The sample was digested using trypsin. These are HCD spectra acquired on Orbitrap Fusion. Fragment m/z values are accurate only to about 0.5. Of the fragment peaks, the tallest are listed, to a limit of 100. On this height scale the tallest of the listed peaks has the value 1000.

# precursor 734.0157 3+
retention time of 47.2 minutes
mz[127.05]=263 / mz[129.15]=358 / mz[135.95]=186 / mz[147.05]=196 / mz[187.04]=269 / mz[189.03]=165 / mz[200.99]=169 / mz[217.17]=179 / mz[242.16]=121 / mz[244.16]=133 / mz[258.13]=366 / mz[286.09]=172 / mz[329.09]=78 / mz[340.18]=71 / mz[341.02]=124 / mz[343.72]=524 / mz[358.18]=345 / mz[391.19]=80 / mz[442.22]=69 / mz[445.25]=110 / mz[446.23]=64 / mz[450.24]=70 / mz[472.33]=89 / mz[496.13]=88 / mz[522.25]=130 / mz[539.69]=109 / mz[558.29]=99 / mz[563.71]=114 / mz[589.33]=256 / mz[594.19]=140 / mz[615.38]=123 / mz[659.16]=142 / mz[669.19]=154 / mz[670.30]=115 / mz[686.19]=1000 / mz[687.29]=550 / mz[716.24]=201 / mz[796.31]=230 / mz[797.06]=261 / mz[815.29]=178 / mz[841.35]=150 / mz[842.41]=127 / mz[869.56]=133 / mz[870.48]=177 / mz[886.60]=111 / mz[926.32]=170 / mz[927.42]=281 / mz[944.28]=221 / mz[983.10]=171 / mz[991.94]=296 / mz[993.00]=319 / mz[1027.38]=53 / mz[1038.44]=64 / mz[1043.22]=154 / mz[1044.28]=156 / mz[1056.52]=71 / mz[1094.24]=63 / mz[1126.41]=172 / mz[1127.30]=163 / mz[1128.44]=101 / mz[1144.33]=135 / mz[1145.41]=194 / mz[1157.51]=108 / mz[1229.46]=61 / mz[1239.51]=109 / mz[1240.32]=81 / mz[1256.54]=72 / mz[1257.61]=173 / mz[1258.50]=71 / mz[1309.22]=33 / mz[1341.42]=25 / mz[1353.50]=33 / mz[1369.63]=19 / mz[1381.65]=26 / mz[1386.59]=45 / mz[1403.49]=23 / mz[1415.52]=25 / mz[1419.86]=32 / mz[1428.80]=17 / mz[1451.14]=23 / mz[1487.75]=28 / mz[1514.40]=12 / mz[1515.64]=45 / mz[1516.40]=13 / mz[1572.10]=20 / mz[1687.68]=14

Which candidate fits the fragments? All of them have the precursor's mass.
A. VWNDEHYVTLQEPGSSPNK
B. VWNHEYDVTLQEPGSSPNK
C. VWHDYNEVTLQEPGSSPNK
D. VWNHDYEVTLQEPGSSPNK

A (VWNDEHYVTLQEPGSSPNK).

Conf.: 0.99
Identified fragments: 129.15 (y_1-H2O), 135.95 (imm. Y), 147.05 (y_1), 244.16 (y_2-NH3), 258.13 (a_2), 286.09 (b_2), 340.18 (y_3-H2O), 343.72 (y_7++), 358.18 (y_3), 391.19 (b_6++), 445.25 (y_4), 472.33 (y_9++), 522.25 (b_8++), 563.71 (b_9-H2O++), 589.33 (y_6), 669.19 (y_7-NH3), 686.19 (y_7), 687.29 (y_7 isotope), 815.29 (y_8), 869.56 (b_15-H2O++), 926.32 (b_7-H2O or y_9-NH3), 944.28 (b_7), 1027.38 (b_18++), 1038.44 (y_10-H2O), 1056.52 (y_10), 1126.41 (b_9-H2O), 1144.33 (b_9), 1157.51 (y_11), 1239.51 (b_10-H2O or y_12-NH3), 1256.54 (y_12), 1257.61 (b_10), 1258.50 (b_10 isotope)